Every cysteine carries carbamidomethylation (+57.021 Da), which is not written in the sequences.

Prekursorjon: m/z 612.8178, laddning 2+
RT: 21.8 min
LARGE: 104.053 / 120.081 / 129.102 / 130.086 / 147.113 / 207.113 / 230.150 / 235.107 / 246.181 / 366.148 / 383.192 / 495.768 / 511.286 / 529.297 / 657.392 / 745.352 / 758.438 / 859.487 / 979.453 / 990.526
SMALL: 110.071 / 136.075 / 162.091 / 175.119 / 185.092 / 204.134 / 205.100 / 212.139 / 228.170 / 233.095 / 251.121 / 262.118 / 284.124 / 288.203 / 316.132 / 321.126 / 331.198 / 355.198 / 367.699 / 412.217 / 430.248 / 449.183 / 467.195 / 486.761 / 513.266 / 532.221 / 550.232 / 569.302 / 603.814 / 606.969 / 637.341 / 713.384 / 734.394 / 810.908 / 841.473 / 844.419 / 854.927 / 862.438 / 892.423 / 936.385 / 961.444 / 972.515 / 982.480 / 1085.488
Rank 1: SFMTTKPADVK - 0.99
Mods: none; Calculated monoisotopic mass: 1223.6220 Da; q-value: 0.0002; Organism: Homo sapiens
Annotation: M immonium 104.053; F immonium 120.081; y1-H2O 129.102; y1-NH3 130.086; y1 147.113; int(MT-CO) 205.100; a2 207.113; int(TK-H2O) 212.139; y2-H2O 228.170; int(TK) 230.150; int(MT) 233.095; b2 235.107; y2 246.181; int(PAD) 284.124; int(TTK) 331.198; b3 366.148; int(PADV) 383.192; int(KPAD) 412.217; y8 2+ 430.248; b4-H2O 449.183; b4 467.195; y9-H2O 2+ 486.761; y9 2+ 495.768; y5-H2O 511.286; y5 529.297; b5-H2O 550.232; y10 2+ 569.302; precursor-H2O 2+ 603.814; y6 657.392; y7 758.438; y8-H2O 841.473; y8 859.487; b9-H2O 961.444; y9-H2O 972.515; b9 979.453; y9 990.526

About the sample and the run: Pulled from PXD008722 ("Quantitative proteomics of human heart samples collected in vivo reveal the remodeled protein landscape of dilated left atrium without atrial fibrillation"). The sample was obtained from Homo sapiens. Sample conditions: material: right atrium biopsy; clinical group: mitral valve regurgitation; fraction: 11. Peptides were generated by digestion with trypsin. Setup: Q Exactive, HCD.